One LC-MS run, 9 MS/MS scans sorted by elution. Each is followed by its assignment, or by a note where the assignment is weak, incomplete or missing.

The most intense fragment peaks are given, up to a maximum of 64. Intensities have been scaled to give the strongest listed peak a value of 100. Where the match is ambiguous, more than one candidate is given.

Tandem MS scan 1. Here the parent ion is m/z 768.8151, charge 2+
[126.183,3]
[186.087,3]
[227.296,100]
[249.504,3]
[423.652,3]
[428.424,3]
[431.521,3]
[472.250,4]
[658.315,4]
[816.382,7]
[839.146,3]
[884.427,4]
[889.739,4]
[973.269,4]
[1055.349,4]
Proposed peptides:
- GQGSM(ox)DEGTADERAP	0.90
Ions assigned:
472.25 y4+
658.32 y6+ +AD
816.38 y8+ +GT
186.09 b2+ +GQ

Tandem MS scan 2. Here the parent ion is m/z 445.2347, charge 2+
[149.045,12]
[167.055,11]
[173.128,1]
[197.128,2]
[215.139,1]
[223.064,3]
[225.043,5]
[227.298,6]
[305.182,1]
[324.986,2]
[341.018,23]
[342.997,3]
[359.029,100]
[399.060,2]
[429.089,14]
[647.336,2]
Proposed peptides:
- ELNDIASK	0.65
Ions assigned:
305.18 y3+ +ASK
647.34 y6+ +NDI
215.14 a2+

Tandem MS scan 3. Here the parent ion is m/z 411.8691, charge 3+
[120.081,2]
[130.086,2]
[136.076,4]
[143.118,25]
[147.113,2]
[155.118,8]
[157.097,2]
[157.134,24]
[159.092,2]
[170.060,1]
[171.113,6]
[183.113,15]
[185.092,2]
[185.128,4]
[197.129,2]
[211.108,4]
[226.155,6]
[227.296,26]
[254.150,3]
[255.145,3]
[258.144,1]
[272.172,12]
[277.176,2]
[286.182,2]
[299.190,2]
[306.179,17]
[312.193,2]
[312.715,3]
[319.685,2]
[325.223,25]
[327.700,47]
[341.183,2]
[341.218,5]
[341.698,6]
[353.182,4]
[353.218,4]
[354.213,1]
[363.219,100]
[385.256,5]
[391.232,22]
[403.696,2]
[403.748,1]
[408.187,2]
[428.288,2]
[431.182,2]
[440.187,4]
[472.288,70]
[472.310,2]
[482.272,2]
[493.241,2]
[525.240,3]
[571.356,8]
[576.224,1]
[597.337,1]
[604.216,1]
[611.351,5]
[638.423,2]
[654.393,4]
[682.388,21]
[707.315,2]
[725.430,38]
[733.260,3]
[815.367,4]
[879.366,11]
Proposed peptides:
- AIGIGDM(ox)FHEK	0.35
Ions assigned:
147.11 y1+ +K
707.32 y5+
879.37 y7+ +GD
440.19 y7++
525.24 y9++ +GI
185.13 b2+ +AI
130.09 y1-NH3+
258.14 y2-H2O+
815.37 y7-CH4SO+
408.19 y7-CH4SO++
431.18 y7-H2O++
493.24 y9-CH4SO++
157.13 a2+
120.08 immonium F

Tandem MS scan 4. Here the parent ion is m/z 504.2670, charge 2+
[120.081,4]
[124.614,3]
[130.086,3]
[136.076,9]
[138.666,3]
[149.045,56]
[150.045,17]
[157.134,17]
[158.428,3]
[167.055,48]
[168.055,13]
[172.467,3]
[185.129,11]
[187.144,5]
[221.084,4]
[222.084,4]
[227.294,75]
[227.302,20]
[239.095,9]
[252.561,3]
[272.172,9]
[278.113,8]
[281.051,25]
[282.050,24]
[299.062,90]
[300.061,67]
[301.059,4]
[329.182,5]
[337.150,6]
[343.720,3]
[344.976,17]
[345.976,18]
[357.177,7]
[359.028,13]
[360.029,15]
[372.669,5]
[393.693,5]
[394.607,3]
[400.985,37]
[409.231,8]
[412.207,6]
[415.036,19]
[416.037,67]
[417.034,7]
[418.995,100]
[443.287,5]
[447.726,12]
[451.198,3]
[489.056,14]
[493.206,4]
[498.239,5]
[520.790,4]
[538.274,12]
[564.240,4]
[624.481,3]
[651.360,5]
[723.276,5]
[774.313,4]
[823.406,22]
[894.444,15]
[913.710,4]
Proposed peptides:
- LAGDIEHPR	0.90
Ions assigned:
272.17 y2+ +PR
409.23 y3+ +H
538.27 y4+ +E
651.36 y5+ +I
823.41 y7+ +GD
412.21 y7++
894.44 y8+ +A
447.73 y8++
185.13 b2+ +LA
357.18 b4+ +GD
157.13 a2+
329.18 a4+

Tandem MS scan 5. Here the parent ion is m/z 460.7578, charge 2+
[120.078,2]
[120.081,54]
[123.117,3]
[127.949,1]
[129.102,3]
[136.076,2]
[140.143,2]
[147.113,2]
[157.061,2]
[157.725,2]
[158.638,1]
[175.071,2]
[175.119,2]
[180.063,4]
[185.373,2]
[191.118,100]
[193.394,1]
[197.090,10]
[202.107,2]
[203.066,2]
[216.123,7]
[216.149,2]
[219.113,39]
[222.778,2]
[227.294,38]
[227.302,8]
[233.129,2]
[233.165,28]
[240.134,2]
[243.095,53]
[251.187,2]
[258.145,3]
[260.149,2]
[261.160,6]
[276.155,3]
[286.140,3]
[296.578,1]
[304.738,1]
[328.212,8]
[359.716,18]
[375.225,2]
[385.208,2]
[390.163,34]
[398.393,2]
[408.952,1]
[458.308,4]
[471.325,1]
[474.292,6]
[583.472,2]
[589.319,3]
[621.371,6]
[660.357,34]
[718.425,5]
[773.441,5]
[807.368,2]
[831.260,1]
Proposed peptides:
- FIADVVEK	0.98
Ions assigned:
147.11 y1+ +K
276.16 y2+ +E
375.23 y3+ +V
474.29 y4+ +V
589.32 y5+ +D
660.36 y6+ +A
773.44 y7+ +I
261.16 b2+ +FI
129.10 y1-H2O+
258.15 y2-H2O+
233.17 a2+
286.14 int ADV
385.21 int ADVV
120.08 immonium F

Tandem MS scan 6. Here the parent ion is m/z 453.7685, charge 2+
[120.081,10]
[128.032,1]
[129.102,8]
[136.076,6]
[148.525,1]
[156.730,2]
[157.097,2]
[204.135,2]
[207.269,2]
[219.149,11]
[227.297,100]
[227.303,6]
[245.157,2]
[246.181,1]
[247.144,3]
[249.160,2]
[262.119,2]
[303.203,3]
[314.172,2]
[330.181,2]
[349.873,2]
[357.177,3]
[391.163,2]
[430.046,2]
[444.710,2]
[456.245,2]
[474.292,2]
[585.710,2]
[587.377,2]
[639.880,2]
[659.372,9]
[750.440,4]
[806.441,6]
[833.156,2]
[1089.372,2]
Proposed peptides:
- GVYLIDVK	0.80
Ions assigned:
246.18 y2+ +VK
474.29 y4+ +ID
587.38 y5+ +L
750.44 y6+ +Y
157.10 b2+ +GV
129.10 a2+
136.08 immonium Y

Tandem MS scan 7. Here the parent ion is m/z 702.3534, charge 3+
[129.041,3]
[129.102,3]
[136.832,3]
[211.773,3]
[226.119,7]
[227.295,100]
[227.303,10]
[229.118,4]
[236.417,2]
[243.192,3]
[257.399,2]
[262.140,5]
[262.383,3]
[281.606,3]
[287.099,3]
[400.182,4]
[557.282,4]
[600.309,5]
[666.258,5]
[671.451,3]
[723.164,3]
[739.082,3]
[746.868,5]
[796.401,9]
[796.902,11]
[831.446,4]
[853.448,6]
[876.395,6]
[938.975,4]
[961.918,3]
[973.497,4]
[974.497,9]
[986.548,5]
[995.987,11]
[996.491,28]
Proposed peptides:
- IDGN(deam)LVVRPYTPISSDDDK	0.35
Ions assigned:
262.14 y2+ +DK
666.26 y6+
876.40 y8+ +PI
746.87 y13++
796.40 y14++ +V
938.98 y17++ +GN(deam)L
996.49 y18++ +D
229.12 b2+ +ID
129.10 y1-H2O+
281.61 y5-NH3++
796.90 y14++ 13C

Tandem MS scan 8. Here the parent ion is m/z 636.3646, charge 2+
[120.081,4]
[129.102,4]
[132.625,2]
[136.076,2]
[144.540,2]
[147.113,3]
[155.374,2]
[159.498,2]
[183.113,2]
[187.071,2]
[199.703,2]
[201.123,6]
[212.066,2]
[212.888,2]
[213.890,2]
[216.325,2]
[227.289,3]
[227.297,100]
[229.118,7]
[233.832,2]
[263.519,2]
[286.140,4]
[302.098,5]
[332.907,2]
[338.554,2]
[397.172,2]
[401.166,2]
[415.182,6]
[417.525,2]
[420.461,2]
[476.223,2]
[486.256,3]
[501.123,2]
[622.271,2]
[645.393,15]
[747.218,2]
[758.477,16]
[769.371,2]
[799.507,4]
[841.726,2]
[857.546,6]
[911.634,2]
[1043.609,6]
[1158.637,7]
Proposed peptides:
- LDGEVIGINTLK	0.99
Ions assigned:
147.11 y1+ +K
645.39 y6+
758.48 y7+ +I
857.55 y8+ +V
1043.61 y10+ +GE
1158.64 y11+ +D
229.12 b2+ +LD
286.14 b3+ +G
415.18 b4+ +E
129.10 y1-H2O+
397.17 b4-H2O+
201.12 a2+
302.10 int DGE
401.17 int DGEV

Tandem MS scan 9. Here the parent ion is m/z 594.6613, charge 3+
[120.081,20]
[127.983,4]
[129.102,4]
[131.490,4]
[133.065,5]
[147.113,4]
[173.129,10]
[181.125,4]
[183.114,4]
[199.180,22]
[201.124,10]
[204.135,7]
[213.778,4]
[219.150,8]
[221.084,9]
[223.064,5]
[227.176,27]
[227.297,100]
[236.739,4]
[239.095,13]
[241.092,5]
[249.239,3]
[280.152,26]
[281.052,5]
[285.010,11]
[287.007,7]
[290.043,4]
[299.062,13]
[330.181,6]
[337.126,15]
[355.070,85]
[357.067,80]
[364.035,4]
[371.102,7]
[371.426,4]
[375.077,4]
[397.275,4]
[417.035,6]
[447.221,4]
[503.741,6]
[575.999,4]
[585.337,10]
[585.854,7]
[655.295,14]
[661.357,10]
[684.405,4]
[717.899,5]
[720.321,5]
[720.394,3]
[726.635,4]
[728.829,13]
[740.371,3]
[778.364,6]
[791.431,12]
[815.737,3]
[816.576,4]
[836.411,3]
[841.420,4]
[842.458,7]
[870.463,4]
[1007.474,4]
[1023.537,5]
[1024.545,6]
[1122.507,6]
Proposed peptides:
- VTFLGLQHW(ox)VPELAR	0.35
Ions assigned:
585.34 y5+
684.41 y6+ +V
1023.54 y8+ +HW(ox)
661.36 y11++ +GLQ
717.90 y12++ +L
791.43 y13++ +F
201.12 b2+ +VT
183.11 b2-H2O+
330.18 b3-H2O+
173.13 a2+
120.08 immonium F
1024.55 y8+ 13C

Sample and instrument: Origin (species): Homo sapiens. Carotid endarterectomy specimens from symptomatic and asymptomatic patients were dissected into the maximally diseased plaque zone and adjacent marginal zones. Extracellular vesicles were isolated from each region and profiled by label-free proteomics alongside a subset of intact tissues. The aim is to see how the plaque vesicle proteome differs by symptom status and tissue region. Peptides were generated by digestion with trypsin. Fragment spectra were generated by HCD and measured on Orbitrap Exploris 480.